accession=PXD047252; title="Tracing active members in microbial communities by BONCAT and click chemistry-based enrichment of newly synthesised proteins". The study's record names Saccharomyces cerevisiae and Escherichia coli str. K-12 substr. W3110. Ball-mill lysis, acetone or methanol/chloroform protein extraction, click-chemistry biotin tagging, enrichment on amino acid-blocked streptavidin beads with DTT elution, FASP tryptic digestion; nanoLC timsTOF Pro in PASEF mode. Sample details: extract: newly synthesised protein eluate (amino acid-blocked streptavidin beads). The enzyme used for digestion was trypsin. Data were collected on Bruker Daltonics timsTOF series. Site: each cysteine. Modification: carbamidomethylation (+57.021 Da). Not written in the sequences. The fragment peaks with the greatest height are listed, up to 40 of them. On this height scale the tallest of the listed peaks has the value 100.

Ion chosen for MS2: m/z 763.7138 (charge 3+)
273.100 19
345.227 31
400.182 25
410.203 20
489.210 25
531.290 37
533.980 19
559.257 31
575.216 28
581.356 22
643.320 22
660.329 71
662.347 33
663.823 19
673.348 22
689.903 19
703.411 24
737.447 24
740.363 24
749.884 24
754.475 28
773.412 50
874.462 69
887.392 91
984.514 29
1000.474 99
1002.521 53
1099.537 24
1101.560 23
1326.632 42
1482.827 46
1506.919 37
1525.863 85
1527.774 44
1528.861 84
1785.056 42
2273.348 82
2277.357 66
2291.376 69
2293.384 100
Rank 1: AGLADAICDLVSTGATLEAN[+0.9840]GLR (prob. 0.90)
Mods: deamidation on N20; Elemental formula: C95H161N27O36S; Calculated mass: 2288.1318 Da; Mass error: -5.3 ppm; Matched intensity: 36%; Observed mass: 2288.120 Da; Residues whose order the peaks leave open: A1-D9, S12-T13, G14-A15, A19-N20, G21-R23
Identified fragments: 1000.47 (b10) | 887.39 (b9) | 660.33 (y6) | 874.46 (y8) | 1002.52 (y10) | 773.41 (y7) | 1326.63 (b14-18) | 531.29 (y5) | 345.23 (y3) | 984.51 (y10-18) | 1099.54 (b11) | 410.20 (b5-18)